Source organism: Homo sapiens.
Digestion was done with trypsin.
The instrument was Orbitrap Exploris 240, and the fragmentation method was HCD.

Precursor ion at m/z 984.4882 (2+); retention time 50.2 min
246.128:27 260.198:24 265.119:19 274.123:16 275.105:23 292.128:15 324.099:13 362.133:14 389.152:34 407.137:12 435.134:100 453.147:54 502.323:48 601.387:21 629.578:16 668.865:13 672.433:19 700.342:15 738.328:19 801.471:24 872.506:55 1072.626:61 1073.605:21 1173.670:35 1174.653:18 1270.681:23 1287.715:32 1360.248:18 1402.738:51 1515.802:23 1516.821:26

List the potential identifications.
EYC(+57.02)LDNTSLAEAVEILK 99%

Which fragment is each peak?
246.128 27 int. C(+57.02)L-CO
260.198 24 y2
265.119 19 a2
274.123 16 int. C(+57.02)L
275.105 23 b2-H2O
292.128 15 ?
324.099 13 int. YC(+57.02)
362.133 14 ?
389.152 34 ?
407.137 12 ?
435.134 100 b3-H2O
453.147 54 b3
502.323 48 y4
601.387 21 y5
629.578 16 ?
668.865 13 ?
672.433 19 y6
700.342 15 ?
738.328 19 ?
801.471 24 y7
872.506 55 y8
1072.626 61 y10
1073.605 21 ?
1173.670 35 y11
1174.653 18 ?
1270.681 23 y12-NH3
1287.715 32 y12
1360.248 18 ?
1402.738 51 y13
1515.802 23 ?
1516.821 26 ?

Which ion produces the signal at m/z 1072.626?
The peak at m/z 1072.626 is the ion y10, which here means the last 10 residues (SLAEAVEILK), charge 1+.

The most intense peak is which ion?
Peak at m/z 435.134, assigned b3-H2O: the first 3 residues (EYC), charge 1+ after loss of water.